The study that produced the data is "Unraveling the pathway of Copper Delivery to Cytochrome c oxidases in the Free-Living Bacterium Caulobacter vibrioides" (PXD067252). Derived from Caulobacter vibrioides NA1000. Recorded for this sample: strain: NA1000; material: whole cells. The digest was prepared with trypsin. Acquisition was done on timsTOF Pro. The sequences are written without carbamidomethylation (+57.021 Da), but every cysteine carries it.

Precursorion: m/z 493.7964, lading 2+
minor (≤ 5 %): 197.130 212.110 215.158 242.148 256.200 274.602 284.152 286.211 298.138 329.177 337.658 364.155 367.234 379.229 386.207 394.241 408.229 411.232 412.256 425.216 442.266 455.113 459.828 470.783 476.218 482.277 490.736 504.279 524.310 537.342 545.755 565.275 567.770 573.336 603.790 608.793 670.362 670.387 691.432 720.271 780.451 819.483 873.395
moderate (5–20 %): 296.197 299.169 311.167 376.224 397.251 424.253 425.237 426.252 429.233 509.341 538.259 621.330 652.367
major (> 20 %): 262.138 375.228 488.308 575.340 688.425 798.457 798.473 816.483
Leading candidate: GLQLSLLDK
Confidence in the match: 99%
Modified residues: none | Elemental formula: C44H79N11O14 | Calculated mass: 985.5808 Da | Precursor error: -2.6 ppm | Intensity explained: 57% | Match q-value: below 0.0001 | Protein: Cysteine desulfhydrase/selenocysteine lyase (CCNA_02979, A0A0H3CDL2) | Species: Caulobacter vibrioides | Residues whose order the peaks leave open: G1-L2, D8-K9
Fragment assignments: 242.148 [int LQ]; 262.138 [y2]; 299.169 [b3]; 375.228 [y3]; 394.241 [b4-H2O]; 412.256 [b4]; 429.233 [int SLLD]; 442.266 [int LQLS]; 488.308 [y4]; 575.340 [y5]; 688.425 [y6]; 798.473 [y7-H2O]; 816.483 [y7]